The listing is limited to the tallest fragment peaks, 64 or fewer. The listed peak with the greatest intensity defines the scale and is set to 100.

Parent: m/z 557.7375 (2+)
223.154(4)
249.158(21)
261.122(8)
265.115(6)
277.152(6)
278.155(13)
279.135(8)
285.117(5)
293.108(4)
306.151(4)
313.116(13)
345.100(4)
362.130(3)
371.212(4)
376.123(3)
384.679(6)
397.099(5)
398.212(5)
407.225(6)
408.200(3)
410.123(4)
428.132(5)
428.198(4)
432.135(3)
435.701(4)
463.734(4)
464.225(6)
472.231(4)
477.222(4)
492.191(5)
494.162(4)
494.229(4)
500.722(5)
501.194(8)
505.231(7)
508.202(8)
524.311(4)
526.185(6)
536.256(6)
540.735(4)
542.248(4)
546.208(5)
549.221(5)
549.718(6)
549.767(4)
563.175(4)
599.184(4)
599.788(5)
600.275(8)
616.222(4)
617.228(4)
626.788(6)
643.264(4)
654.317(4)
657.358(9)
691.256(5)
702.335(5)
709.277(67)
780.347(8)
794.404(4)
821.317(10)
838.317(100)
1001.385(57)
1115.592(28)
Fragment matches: 249.158 -> a2+ | 261.122 -> y2-NH3+ | 265.115 -> int. YE-CO | 277.152 -> b2+ | 278.155 -> y2+ | 293.108 -> int. YE | 345.100 -> int. NDD | 432.135 -> int. SNDD | 492.191 -> y8-H2O++ | 501.194 -> y8++ | 508.202 -> y4+ | 549.221 -> p-NH3++ | 549.718 -> p-NH3++ isotope | 691.256 -> y6-H2O+ | 709.277 -> y6+ | 838.317 -> y7+ | 1001.385 -> y8+
Peptide: LYESNDDMK
Match confidence: almost certain
Formula: C46H71N11O19S
Bond coverage: 5 of 8
Protein match: Ferric/cupric reductase transmembrane component 7 (FRE7, Q12333)
Observed mass: 1113.460 Da

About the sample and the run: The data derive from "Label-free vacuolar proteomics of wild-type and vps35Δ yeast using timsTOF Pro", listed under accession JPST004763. Organism: Saccharomyces cerevisiae. The sample: strain: BY4741; material: isolated vacuoles; genotype: vps35 deletion; time: stationary phase. Digestion of the proteins employed trypsin. Recorded on timsTOF Pro.